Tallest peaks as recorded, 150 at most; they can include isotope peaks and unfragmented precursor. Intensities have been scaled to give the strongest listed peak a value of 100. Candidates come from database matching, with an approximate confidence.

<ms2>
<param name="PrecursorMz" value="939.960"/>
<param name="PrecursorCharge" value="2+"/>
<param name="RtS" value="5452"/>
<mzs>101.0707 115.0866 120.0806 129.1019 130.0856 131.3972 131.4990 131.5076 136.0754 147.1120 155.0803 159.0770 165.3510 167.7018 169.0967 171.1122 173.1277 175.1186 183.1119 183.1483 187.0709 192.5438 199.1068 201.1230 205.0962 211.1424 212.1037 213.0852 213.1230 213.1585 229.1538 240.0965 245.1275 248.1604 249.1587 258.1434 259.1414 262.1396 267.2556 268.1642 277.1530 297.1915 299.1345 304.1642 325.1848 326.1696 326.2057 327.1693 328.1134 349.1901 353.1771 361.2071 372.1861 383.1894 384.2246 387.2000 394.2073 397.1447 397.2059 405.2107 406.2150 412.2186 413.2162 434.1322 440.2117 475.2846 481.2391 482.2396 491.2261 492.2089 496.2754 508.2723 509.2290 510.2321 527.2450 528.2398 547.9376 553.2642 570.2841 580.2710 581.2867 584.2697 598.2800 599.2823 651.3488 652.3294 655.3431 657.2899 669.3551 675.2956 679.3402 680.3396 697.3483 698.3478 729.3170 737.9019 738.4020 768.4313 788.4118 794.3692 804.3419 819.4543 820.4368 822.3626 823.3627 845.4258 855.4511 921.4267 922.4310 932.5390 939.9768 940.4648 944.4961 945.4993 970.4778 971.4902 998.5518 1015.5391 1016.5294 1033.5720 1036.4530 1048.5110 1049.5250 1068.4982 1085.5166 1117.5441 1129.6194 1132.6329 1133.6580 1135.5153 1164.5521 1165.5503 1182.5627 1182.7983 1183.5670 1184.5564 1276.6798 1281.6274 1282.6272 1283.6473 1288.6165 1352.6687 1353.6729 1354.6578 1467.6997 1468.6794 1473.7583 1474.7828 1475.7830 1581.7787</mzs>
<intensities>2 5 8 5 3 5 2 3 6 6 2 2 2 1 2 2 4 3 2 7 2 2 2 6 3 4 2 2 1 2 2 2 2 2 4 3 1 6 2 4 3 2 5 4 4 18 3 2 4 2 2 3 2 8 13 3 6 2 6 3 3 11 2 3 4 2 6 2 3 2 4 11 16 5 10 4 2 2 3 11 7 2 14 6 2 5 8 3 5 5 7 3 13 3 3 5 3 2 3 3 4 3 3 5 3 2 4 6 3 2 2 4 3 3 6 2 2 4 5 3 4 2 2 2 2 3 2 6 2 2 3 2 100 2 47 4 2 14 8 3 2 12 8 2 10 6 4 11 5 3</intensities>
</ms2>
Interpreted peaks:
147.1120: y1
262.1396: y2
361.2071: y3
508.2723: y4
655.3431: y5
768.4313: y6
855.4511: y7
970.4778: y8
1085.5166: y9
1182.5627: y10
1281.6274: y11
1352.6687: y12
1467.6997: y13
299.1345: b4
412.2186: b5
527.2450: b6
598.2800: b7
697.3483: b8
129.1019: y1-H2O
130.0856: y1-NH3
1068.4982: y9-NH3
1164.5521: y10-H2O
394.2073: b5-H2O
509.2290: b6-H2O
580.2710: b7-H2O
679.3402: b8-H2O
384.2246: a5
570.2841: a7
669.3551: a8
155.0803: int. GP
159.0770: int. DA-CO
171.1122: int. AV
173.1277: int. SL-CO
183.1119: int. SL-H2O
183.1483: int. PL-CO
187.0709: int. DA
201.1230: int. SL
211.1424: int. PL
212.1037: int. GGP
213.0852: int. PD
268.1642: int. GPL
325.1848: int. GGPL
326.1696: int. PLD
328.1134: int. PDD
383.1894: int. GPLD
397.2059: int. PLDA
496.2754: int. PLDAV
675.2956: int. PDDSLF
120.0806: F immonium
510.2321: b6-H2O isotope
599.2823: b7 isotope
680.3396: b8-H2O isotope
698.3478: b8 isotope
1165.5503: y10-H2O isotope
1183.5670: y10 isotope
1282.6272: y11 isotope
1353.6729: y12 isotope
Putative peptide: SGGPLDAVPDDSLFFVDK
How sure: 0.99
Chemical formula: C85H127N19O29 | Calculated monoisotopic mass: 1877.9047 Da | Share of listed intensity explained: 64% | Bond coverage: 14 of 17 | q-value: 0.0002 | Species: Marchantia polymorpha | Precursor neutral mass: 1877.905 Da | Residues the ladder does not order: S1-P4
Likely also present: FGVTPTFLANAEQLEIK/2 at m/z 939.50, with b2 205.0962, b3 304.1642, b4 405.2107, y8 944.4961, y9 1015.5391

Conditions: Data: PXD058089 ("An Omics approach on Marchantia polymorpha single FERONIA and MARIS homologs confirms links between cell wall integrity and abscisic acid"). The specimen is from Marchantia polymorpha. The sample: run type: fraction series; material: thallus with rhizoids; pooled conditions: Tak-1, Tak-2, Mpfer-1, Mpmri-1; extract: strong cation exchange fractionation; fraction: SCX fraction 5. The proteins underwent trypsin digestion. MS/MS on Q Exactive Plus, fragmentation by HCD.